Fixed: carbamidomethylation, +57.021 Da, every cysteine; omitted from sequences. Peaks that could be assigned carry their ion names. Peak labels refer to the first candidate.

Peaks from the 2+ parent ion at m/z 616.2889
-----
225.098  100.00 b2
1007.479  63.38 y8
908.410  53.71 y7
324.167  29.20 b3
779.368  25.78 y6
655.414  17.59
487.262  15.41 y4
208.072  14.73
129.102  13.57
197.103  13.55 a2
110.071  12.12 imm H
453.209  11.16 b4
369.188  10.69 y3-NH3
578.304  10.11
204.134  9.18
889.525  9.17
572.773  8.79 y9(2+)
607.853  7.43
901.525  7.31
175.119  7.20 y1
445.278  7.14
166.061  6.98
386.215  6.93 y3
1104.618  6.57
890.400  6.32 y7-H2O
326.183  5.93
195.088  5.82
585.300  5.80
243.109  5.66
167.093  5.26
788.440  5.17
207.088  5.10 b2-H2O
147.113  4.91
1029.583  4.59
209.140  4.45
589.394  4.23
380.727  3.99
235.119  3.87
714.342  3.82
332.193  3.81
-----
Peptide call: SHVEYETPNR
Conf.: almost certain
PTMs: none
Chemical formula: C52H78N16O19
Calculated mass: 1230.5629 Da
Share of listed intensity explained: 68%
Cleavage: one end was not made by the enzyme
Residues the ladder does not order: Y5-E6, P8-N9

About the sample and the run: Proteolysis: trypsin. The instrument was Orbitrap Exploris 480, and the fragmentation method was HCD.